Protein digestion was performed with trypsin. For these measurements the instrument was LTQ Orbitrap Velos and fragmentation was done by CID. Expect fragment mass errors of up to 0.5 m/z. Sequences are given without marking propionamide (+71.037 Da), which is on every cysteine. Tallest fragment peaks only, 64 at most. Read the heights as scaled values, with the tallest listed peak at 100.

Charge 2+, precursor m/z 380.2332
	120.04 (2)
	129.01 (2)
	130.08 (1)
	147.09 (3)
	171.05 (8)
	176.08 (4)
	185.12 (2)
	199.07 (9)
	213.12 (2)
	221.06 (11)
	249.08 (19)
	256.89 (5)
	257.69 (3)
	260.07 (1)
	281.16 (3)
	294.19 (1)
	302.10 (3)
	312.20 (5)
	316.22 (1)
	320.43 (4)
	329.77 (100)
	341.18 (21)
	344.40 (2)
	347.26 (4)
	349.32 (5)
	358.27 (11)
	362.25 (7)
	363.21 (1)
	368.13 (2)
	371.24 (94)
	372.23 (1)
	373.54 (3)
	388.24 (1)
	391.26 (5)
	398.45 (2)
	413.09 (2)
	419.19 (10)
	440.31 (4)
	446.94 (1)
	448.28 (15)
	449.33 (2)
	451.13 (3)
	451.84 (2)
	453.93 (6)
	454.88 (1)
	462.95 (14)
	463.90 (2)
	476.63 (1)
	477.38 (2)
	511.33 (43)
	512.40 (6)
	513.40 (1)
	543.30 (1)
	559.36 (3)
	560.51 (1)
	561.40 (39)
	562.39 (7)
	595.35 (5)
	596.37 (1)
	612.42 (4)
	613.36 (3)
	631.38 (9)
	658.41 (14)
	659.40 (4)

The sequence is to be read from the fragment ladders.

Charge 2+ and m/z 380.2332 put the neutral mass of the precursor at 758.452 Da.

We read the y series from the C-terminus, starting from water plus a proton (19.018):
y1 147.09: +128.07 = K/Q
y3 347.26: +200.17 = a mass that would fit A + E, or L/I + S, or T + V
y4 448.28: +101.02 = T
y5 561.40: +113.12 = L/I
y6 658.41: +97.01 = P
Subtracting the last y ion from MH+: 101.05 = T

We read the b series from the N-terminus, starting from a proton (1.007):
b2 199.07: +198.06 = a mass that would fit P + T, or V + V
b3 312.20: +113.13 = L/I
b 613.36: +301.16 = a mass that would fit D + W
What is left from the last b ion to MH+ less water: 128.09 = K/Q

That gives TPLT[200.17 Da](K/Q); these steps do not settle the rest. Read L as L or I.

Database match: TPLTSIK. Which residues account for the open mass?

The gap of 200.17 is SI, calculated 200.116.
Whole peptide: calculated 758.454 Da, measured 758.452.

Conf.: confident
Labelled peaks:
329.77,y6^2+
371.24,parent-H2O^2+
561.40,y5
448.28,y4
658.41,y6
199.07,b2
171.05,a2
562.39,y5 isotope
312.20,b3
595.35,b6-H2O
347.26,y3
659.40,y6 isotope
147.09,y1
613.36,b6
281.16,y5^2+
449.33,y4 isotope
129.01,y1-H2O
596.37,b6-H2O isotope